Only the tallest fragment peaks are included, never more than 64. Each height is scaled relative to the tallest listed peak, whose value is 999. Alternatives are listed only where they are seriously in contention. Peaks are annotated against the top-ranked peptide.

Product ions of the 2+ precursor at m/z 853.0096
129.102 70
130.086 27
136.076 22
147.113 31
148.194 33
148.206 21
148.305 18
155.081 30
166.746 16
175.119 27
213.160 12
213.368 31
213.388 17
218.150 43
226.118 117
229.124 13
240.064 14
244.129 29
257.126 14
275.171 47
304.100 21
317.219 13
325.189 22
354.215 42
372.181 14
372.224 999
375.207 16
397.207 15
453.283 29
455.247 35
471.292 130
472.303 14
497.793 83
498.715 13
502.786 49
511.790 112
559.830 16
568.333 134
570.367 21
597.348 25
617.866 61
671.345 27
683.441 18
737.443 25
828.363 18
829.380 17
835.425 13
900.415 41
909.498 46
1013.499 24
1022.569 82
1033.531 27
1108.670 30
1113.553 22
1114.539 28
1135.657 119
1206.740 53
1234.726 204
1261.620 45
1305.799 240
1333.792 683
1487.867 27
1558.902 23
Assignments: 147.113 is y(1) +K; 218.150 is y(2) +A; 275.171 is y(3) +G; 372.224 is y(4) +P; 471.292 is y(5) +V; 683.441 is y(7) +LV; 1108.670 is y(11); 257.126 is b(3) +AGQ; 597.348 is b(6) +ALR; 909.498 is b(9) +PNT; 455.247 is b(9) 2+; 1022.569 is b(10) +I; 511.790 is b(10) 2+; 1135.657 is b(11) +L; 568.333 is b(11) 2+; 1234.726 is b(12) +V; 617.866 is b(12) 2+; 1333.792 is b(13) +V; 1487.867 is b(15) +PG; 1558.902 is b(16) +A; 129.102 is y(1)-H2O; 130.086 is y(1)-NH3; 354.215 is y(4)-H2O; 502.786 is b(10)-H2O 2+; 1305.799 is a(13); 155.081 is internal PG; 213.160 is internal LV; 226.118 is internal PGA; 325.189 is internal VPGA
Top candidate: AGQALRPNTILVVPGAK - 99%
Theoretical neutral mass: 1704.0046 Da
Intensity explained: 81%
Bonds covered: 10 of 16
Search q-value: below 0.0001
Measured neutral mass: 1704.005 Da
Residues whose order the peaks leave open: A1-Q3, A4-R6, P7-T9

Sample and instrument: The sample derives from Maribacter sp. MAR_2009_72. Sample details: strain: MAR_2009_72 (DSM 29384); material: cells; medium: HaHa_100V with 0.3 g/L casamino acids; treatment: galactose; dose: 2 g/L; time: harvest at OD600 0.25. Protease for the digest: trypsin. Instrument: Q Exactive HF (fragmentation by HCD).